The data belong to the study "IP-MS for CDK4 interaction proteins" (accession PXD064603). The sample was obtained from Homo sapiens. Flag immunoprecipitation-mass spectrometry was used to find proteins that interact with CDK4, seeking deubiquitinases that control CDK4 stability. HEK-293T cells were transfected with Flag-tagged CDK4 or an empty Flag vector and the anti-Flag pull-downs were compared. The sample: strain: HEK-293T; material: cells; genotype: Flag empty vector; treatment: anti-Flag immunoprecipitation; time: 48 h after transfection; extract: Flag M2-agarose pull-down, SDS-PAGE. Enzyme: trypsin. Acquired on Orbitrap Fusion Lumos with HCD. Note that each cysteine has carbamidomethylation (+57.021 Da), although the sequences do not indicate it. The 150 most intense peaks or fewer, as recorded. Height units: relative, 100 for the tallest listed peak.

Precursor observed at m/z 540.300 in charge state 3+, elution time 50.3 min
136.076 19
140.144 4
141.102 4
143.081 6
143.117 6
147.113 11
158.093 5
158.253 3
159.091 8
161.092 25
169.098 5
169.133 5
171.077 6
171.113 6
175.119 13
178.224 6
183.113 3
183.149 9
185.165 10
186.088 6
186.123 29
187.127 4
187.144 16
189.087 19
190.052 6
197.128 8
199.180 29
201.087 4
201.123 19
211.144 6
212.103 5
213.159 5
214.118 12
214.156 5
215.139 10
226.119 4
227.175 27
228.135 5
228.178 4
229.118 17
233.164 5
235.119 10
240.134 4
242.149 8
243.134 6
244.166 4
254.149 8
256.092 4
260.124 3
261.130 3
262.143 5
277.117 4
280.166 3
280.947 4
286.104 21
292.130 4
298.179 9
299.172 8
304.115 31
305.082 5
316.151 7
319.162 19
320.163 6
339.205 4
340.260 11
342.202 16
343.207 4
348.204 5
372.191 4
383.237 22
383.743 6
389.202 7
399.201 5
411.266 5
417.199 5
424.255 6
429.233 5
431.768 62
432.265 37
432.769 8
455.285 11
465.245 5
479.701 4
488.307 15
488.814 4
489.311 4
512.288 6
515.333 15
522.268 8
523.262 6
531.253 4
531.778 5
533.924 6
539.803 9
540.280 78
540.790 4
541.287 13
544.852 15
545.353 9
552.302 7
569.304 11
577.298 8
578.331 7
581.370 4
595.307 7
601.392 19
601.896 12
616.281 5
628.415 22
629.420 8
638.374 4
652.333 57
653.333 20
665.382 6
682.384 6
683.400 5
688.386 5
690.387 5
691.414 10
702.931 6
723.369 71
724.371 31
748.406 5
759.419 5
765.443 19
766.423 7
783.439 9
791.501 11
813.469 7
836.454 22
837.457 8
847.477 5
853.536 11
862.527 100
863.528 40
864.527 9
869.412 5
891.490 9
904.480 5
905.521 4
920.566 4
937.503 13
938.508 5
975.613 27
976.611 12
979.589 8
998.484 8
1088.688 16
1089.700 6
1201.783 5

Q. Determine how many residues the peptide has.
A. 16 residues in total.

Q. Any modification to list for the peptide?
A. No.

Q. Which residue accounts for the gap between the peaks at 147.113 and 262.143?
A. Delta = 115.030; match: aspartate (D) (residue mass 115.027).

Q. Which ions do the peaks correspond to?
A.
mz,ion
147.113,y(1) +K
262.143,y(2) +D
319.162,y(3) +G
595.307,y(5) +YI
652.333,y(6) +G
723.369,y(7) +A
836.454,y(8) +I
937.503,y(9) +T
214.118,b(2) +NV
399.201,b(4) +QG
512.288,b(5) +L
569.304,b(6) +G
682.384,b(7) +I
783.439,b(8) +T
577.298,y(5)-H2O
766.423,b(8)-NH3
186.123,a(2)
228.135,internal GLG
242.149,internal IAG
292.130,internal AGY
299.172,internal QGL
136.076,imm. Y
187.127,a(2) isotope
320.163,y(3) isotope
653.333,y(6) isotope
724.371,y(7) isotope
837.457,y(8) isotope
938.508,y(9) isotope

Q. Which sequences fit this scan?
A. NVQGLGITIAGYIGDK (99%)

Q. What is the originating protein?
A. Multiple PDZ domain protein (MPDZ, O75970), residues 383 to 398.

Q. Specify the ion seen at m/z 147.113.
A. m/z 147.113 is due to y(1), that is, the last residue (K), charge 1+.

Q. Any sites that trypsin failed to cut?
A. Zero missed sites.

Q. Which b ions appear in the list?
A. b2, b4, b5, b6, b7 and b8.